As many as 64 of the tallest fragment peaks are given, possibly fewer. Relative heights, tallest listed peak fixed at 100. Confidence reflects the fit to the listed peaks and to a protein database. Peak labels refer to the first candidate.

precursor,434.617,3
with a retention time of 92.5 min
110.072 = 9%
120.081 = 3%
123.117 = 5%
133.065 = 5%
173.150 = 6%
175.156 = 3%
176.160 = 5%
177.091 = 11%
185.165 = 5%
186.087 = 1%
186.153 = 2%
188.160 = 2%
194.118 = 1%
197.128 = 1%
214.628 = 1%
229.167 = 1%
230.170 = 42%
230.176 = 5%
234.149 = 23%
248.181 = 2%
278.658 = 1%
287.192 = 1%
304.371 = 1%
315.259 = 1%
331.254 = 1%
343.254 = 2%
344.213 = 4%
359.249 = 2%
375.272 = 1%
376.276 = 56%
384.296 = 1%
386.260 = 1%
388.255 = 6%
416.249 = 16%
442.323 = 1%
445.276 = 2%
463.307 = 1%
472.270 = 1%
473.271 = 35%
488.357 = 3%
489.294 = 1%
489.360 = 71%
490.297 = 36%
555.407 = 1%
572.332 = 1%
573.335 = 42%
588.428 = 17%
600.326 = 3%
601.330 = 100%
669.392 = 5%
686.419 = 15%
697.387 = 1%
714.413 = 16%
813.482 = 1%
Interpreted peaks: {"376.28": "y1", "489.36": "y2", "588.43": "y3", "416.25": "b1", "473.27": "b2", "601.33": "b3", "714.41": "b4", "813.48": "b5", "359.25": "y1-NH3", "697.39": "b4-NH3", "388.26": "a1", "445.28": "a2", "573.34": "a3", "686.42": "a4", "186.09": "internal GQ", "230.17": "intact tag"}
Best match: [TMT6plex]-WGQIVLK[TMT6plex]
Probability: 98%
Also possible: nothing close
Calculated monoisotopic mass: 1300.8273 Da
Intensity explained: 72%
Cleavages seen: 6 of 6
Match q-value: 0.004
Protein: Aminopeptidase B (RNPEP, Q9H4A4)
Species: Homo sapiens

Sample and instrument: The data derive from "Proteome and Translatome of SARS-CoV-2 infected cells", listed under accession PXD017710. The sample is from Homo sapiens. Sample details: run type: fraction series; material: cells; fraction: 8. Digested with trypsin. Setup: Q Exactive HF, HCD.